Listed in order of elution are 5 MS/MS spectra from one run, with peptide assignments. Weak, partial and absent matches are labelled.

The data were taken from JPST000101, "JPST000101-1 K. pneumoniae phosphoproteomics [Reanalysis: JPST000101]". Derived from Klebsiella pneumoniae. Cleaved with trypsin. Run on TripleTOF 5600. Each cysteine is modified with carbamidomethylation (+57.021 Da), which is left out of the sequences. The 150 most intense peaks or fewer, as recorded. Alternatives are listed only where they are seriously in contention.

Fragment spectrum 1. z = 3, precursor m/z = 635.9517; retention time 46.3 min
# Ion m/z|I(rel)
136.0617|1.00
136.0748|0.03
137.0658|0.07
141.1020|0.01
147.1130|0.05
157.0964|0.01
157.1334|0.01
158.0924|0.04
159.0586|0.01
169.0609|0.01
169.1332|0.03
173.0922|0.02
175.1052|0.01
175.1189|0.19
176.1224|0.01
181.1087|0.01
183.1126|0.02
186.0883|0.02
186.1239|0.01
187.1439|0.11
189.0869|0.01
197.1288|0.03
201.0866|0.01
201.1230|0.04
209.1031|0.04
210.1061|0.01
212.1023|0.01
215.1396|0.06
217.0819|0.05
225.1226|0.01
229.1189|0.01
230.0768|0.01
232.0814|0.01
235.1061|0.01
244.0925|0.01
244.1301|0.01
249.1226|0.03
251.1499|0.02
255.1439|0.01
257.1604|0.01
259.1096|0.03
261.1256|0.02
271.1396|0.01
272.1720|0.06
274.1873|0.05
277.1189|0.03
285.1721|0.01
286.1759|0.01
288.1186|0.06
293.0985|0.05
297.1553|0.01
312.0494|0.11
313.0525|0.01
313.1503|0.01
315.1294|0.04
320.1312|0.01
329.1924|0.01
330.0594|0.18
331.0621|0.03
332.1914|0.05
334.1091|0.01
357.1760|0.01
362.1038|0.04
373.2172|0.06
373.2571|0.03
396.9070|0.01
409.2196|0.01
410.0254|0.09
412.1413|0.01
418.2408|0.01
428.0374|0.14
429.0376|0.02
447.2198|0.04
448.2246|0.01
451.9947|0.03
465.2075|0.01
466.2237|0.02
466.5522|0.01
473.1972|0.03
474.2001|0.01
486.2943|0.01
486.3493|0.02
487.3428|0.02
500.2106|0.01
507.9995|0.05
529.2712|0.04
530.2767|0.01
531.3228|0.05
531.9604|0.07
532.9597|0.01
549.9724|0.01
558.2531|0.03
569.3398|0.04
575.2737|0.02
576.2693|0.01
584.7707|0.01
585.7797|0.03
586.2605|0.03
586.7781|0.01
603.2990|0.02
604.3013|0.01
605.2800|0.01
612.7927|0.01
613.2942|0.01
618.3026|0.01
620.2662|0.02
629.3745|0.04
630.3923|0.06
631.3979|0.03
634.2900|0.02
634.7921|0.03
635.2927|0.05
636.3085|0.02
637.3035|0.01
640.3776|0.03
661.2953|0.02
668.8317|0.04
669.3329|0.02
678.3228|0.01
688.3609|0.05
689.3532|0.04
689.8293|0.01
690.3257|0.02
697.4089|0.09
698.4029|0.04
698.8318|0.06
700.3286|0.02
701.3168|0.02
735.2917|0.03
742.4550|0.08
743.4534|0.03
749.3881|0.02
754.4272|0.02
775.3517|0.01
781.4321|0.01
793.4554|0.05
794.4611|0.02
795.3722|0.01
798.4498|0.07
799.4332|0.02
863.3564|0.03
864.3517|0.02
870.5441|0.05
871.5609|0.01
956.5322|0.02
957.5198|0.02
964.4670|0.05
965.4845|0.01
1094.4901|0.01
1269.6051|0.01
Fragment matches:
- y1+, 175.1189
- y8-H3PO4+, 798.4498
- y3+, 373.2172
- y2+, 272.1720
- y5-H3PO4+, 569.3398
- y1-NH3+, 158.0924
- b8+, 863.3564
- y6-H3PO4+, 640.3776
- b5+, 473.1972
- b7+, 735.2917
- b6+, 620.2662
- precursor-H3PO4+++, 603.2990
- y7+, 795.3722
- y1+ iso1, 176.1224
- y4+, 486.2943
- b5+ iso1, 474.2001
- y5-H3PO4++, 285.1721
- y2-NH3+, 255.1439
- b2+, 244.1301
Best match: KDGGDFDQFTGAT[Phospho]ITPR
ID confidence: near certain
Lower-ranked matches: none
Likely also present: TLAEGQNVEFEIQDGQK, charge 3, m/z 635.98; its peaks: y1+ 147.1130, b2+ 215.1396, b3+ 286.1759, y3+ 332.1914, y4+ 447.2198, y5+ 575.2737, y6+ 688.3609, y8+ 964.4670

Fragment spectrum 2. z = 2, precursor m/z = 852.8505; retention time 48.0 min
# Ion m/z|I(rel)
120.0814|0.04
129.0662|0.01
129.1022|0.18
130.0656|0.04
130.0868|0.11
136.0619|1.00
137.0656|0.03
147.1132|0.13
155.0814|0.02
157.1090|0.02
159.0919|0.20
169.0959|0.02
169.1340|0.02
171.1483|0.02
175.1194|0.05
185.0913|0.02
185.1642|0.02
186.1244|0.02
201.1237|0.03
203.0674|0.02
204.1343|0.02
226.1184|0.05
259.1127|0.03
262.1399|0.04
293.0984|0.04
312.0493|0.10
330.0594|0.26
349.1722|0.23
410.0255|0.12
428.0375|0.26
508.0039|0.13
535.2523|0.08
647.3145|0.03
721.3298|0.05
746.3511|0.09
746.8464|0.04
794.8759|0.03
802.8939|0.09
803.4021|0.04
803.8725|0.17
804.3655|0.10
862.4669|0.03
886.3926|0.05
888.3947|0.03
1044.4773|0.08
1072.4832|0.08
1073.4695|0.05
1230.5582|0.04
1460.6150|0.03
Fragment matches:
- y3+, 349.1722
- W immonium, 159.0919
- y1-H2O+, 129.1022
- y1+, 147.1132
- y1-NH3+, 130.0868
- y12-H3PO4++, 746.3511
- y4+, 535.2523
- b8-H3PO4+, 886.3926
- y5+, 721.3298
- y2+, 262.1399
- y12-H3PO4++ iso1, 746.8464
- b12-H3PO4+, 1460.6150
- y10++, 647.3145
- a2+, 203.0674
Best match: DDT[Phospho]TRDTVWWSDK
ID confidence: likely
Lower-ranked matches: DDTTRDT[Phospho]VWWSDK - long shot; DDTT[Phospho]RDTVWWSDK - long shot

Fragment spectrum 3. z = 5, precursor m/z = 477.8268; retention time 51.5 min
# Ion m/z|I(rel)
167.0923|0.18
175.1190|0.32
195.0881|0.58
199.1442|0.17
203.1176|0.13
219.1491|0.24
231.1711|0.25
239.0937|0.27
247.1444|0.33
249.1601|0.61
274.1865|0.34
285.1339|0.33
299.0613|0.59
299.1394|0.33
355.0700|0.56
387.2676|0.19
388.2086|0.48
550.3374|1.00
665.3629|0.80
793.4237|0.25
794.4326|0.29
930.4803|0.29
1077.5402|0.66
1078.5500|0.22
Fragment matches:
- y4+, 550.3374
- y5+, 665.3629
- y8+, 1077.5402
- a2+, 249.1601
- internal-GH, 195.0881
- y6-H2O++, 388.2086
- y2+, 274.1865
- internal-HF, 285.1339
- internal-VF, 247.1444
- y1+, 175.1190
- y7+, 930.4803
- y6+, 793.4237
- internal-VF-CO, 219.1491
- y8+ iso1, 1078.5500
- y3+, 387.2676
- internal-GH-CO, 167.0923
Best match: LYYGHFMCHVFHQDYIVR
ID confidence: very likely
Lower-ranked matches: none

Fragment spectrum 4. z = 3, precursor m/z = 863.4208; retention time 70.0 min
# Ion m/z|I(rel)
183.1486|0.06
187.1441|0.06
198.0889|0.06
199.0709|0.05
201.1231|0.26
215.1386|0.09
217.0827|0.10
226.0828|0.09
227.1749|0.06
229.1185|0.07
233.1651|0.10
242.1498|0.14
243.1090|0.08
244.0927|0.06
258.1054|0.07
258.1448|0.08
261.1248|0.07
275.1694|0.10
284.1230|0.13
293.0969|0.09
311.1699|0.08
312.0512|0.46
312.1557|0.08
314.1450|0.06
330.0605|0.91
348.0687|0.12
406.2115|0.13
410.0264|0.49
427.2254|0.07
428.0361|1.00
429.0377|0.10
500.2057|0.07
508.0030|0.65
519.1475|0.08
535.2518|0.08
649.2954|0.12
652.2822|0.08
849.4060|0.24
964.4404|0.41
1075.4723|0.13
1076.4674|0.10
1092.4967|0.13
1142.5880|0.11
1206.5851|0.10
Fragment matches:
- y9+, 964.4404
- y2-NH3+, 201.1231
- y8+, 849.4060
- y10-NH3+, 1075.4723
- y10+, 1092.4967
- y4+, 406.2115
- y6+, 649.2954
- y3+, 275.1694
- y10-NH3+ iso1, 1076.4674
- b3-H2O+, 226.0828
- y3-NH3+, 258.1448
- y5+, 535.2518
- b5+, 500.2057
- internal-GQQL, 427.2254
- internal-GQQ, 314.1450
- b3+, 244.0927
Best match: ADGQQLVNQAMGGILQDSINEMGAK
ID confidence: very likely
Lower-ranked matches: none

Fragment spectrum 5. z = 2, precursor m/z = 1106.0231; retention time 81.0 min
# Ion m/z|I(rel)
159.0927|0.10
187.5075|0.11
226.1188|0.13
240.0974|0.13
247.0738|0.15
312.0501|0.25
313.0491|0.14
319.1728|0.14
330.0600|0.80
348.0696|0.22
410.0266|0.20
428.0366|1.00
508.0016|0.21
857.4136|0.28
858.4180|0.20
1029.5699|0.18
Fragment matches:
- y10+, 1029.5699
- b2+, 247.0738
- y3+, 319.1728
Best match: DMVNELAS[Phospho]EINADVVVIGSR
ID confidence: toss-up
Lower-ranked matches: none